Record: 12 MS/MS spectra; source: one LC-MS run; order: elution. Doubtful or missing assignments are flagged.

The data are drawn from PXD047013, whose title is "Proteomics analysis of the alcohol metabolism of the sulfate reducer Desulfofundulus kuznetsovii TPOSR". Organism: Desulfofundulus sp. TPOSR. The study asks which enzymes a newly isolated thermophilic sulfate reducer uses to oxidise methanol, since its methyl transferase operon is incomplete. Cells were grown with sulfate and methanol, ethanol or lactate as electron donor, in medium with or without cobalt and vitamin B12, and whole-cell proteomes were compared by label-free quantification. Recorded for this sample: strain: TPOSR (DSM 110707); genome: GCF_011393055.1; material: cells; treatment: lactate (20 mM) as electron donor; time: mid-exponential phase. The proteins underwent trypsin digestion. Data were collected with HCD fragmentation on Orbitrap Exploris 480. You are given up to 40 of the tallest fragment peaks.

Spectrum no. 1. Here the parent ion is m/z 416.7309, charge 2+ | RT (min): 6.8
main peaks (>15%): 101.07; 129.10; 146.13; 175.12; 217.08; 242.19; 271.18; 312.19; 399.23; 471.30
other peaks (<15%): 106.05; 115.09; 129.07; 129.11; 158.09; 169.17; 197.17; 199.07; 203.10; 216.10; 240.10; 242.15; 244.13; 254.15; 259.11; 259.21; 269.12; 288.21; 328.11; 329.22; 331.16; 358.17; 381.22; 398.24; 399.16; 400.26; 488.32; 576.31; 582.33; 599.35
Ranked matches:
1. KLSAAQQS (confidence 95%)
What each peak is:
106.05 → y1 +S
242.19 → b2 +KL
329.22 → b3 +S
400.26 → b4 +A
471.30 → b5 +A
599.35 → b6 +Q
216.10 → y2-H2O
217.08 → y2-NH3
312.19 → b3-NH3
582.33 → b6-NH3
358.17 → int(SAAQ)
101.07 → imm Q

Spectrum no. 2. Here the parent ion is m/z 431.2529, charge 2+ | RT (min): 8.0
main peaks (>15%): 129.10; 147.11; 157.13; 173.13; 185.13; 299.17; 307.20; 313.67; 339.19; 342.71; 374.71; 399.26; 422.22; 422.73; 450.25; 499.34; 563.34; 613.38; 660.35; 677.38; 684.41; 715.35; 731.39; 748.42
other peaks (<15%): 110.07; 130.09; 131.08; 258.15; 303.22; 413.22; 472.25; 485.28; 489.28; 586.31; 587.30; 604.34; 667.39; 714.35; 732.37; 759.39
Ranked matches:
1. LANLM(+15.99)RK (confidence 98%)
What each peak is:
147.11 → y1 +K
303.22 → y2 +R
450.25 → y3 +M(+15.99)
563.34 → y4 +L
677.38 → y5 +N
339.19 → y5 2+
748.42 → y6 +A
374.71 → y6 2+
185.13 → b2 +LA
299.17 → b3 +N
129.10 → y1-H2O
130.09 → y1-NH3
499.34 → y4-CH4SO
613.38 → y5-CH4SO
660.35 → y5-NH3
307.20 → y5-CH4SO 2+
731.39 → y6-NH3
342.71 → y6-CH4SO 2+
157.13 → a2
399.26 → p-CH4SO 2+

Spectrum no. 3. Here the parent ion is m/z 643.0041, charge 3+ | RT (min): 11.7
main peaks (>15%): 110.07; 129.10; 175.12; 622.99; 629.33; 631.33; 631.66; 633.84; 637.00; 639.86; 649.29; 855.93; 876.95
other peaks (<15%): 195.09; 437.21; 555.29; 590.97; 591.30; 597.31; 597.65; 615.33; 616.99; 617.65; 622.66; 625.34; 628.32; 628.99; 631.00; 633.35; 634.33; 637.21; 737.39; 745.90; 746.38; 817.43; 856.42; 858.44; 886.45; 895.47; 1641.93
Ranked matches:
1. HGLEPDTRREEIYRR (confidence 85%)
2. another sequence or form (confidence 15%)
What each peak is:
175.12 → y1 +R
639.86 → y9 2+
745.90 → y11 2+ +PD
895.47 → y14 2+ +GLE
597.31 → y14 3+
195.09 → b2 +HG
437.21 → b4 +LE
649.29 → b6 +PD
876.95 → b14 2+
631.33 → y9-NH3 2+
737.39 → y11-NH3 2+
858.44 → y13-NH3 2+
886.45 → y14-H2O 2+
637.00 → p-H2O 3+
110.07 → imm H
597.65 → y14 3+ isotope

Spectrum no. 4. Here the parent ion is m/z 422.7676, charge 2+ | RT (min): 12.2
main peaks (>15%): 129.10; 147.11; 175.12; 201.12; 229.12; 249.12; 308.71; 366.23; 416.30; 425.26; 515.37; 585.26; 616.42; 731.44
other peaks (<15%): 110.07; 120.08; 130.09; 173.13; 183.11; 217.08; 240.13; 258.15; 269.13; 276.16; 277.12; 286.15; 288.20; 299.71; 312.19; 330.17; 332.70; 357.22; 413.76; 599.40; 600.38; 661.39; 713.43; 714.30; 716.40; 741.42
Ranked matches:
1. IDTVKIR (confidence 95%)
What each peak is:
175.12 → y1 +R
288.20 → y2 +I
416.30 → y3 +K
515.37 → y4 +V
616.42 → y5 +T
308.71 → y5 2+
731.44 → y6 +D
366.23 → y6 2+
229.12 → b2 +ID
330.17 → b3 +T
599.40 → y5-NH3
299.71 → y5-H2O 2+
713.43 → y6-H2O
357.22 → y6-H2O 2+
201.12 → a2
413.76 → p-H2O 2+
217.08 → int(DT)

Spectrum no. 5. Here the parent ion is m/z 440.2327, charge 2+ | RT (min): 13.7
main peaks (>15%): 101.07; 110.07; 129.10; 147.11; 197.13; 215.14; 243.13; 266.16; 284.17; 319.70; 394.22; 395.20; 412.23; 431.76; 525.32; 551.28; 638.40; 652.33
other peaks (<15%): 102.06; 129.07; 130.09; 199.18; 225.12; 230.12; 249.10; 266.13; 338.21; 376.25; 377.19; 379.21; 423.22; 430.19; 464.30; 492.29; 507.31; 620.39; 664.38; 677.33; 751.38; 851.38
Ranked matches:
1. GAVTQFEK (confidence 90%)
What each peak is:
147.11 → y1 +K
423.22 → y3 +FE
551.28 → y4 +Q
652.33 → y5 +T
129.07 → b2 +GA
129.10 → y1-H2O
130.09 → y1-NH3
101.07 → a2
102.06 → imm E

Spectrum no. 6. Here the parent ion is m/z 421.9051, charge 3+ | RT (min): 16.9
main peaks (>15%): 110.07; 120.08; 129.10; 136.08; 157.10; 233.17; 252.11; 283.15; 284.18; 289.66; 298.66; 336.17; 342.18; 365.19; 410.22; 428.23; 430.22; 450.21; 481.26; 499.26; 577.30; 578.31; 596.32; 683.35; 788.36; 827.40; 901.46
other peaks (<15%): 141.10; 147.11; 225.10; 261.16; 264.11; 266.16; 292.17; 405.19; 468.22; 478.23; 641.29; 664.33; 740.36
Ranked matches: not identified

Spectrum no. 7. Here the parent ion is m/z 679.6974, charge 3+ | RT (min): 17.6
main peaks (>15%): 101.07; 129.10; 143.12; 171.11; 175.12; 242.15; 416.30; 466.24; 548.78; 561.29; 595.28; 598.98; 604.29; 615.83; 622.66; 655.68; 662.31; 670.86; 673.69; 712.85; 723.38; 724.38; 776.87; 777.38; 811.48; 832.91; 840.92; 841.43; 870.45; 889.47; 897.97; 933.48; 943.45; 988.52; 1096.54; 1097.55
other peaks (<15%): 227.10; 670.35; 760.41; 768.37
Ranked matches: unknown
Several fragments fit a peptide of similar m/z: AVALKEAQQPEFKEYQR/3 at m/z 679.03, with b2 171.11, y1 175.12, b3 242.15, y3 466.24, y4 595.28, y6 870.45, y8 1096.54

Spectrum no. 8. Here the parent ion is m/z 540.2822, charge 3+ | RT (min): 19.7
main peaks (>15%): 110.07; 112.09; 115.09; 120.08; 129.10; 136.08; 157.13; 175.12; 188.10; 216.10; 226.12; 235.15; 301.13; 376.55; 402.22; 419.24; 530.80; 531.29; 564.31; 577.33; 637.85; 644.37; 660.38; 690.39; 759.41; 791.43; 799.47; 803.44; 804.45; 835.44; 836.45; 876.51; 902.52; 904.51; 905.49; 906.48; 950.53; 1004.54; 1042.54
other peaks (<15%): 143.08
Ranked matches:
1. NTEFPQVGGSDKLAR (confidence 85%)
2. another sequence or form (confidence 15%)
What each peak is:
175.12 → y1 +R
803.44 → y8
402.22 → y8 2+
902.52 → y9 +V
564.31 → y11 2+ +PQ
637.85 → y12 2+ +F
216.10 → b2 +NT
188.10 → a2
112.09 → imm R-NH3
120.08 → imm F

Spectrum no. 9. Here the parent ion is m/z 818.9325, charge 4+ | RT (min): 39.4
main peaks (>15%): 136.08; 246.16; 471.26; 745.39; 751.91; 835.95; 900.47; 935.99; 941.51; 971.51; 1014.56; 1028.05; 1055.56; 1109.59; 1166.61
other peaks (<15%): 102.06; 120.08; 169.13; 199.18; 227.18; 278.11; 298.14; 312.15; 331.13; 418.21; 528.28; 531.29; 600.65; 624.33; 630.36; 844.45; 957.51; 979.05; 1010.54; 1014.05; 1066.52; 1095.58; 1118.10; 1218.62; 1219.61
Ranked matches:
1. (+42.01)-FTKETIEDLRGGLPAEAALYNPVDVLGDAR (confidence 80%)
2. FTK(+42.01)ETIEDLRGGLPAEAALYNPVDVLGDAR (confidence 5%)
The site of the modification is ambiguous.
What each peak is (first sequence):
246.16 → y2 +AR
418.21 → y4 +GD
531.29 → y5 +L
630.36 → y6 +V
745.39 → y7 +D
844.45 → y8 +V
941.51 → y9 +P
471.26 → y9 2+
1055.56 → y10 +N
528.28 → y10 2+
1218.62 → y11 +Y
751.91 → b13 2+
835.95 → b15 2+ +PA
900.47 → b16 2+ +E
600.65 → b16 3+
935.99 → b17 2+ +A
624.33 → b17 3+
971.51 → b18 2+ +A
1028.05 → b19 2+ +L
1109.59 → b20 2+ +Y
1166.61 → b21 2+ +N
278.11 → int(YN)
298.14 → int(PAE)
102.06 → imm E
120.08 → imm F
136.08 → imm Y

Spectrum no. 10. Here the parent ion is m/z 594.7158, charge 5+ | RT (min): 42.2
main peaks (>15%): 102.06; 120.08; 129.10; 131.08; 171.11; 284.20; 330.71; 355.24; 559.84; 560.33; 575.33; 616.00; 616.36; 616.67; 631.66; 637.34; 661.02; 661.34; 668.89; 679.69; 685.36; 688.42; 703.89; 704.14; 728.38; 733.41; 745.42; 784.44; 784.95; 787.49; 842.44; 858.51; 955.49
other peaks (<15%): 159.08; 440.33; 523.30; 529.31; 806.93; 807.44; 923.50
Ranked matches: unidentified

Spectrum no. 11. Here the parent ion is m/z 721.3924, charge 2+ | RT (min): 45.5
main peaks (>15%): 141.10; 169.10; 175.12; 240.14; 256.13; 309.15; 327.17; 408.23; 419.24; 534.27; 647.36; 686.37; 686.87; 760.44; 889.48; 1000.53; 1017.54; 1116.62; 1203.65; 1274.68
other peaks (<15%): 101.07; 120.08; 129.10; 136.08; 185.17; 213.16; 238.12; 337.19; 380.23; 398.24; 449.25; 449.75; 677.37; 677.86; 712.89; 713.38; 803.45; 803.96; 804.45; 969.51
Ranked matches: not identified

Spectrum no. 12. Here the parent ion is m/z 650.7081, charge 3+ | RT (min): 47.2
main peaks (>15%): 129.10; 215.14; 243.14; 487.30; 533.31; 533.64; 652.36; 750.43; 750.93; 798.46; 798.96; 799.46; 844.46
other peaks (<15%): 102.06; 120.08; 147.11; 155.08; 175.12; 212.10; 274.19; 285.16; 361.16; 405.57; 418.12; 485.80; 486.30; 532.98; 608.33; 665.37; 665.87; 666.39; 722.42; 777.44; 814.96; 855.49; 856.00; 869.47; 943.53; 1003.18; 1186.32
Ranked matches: not identified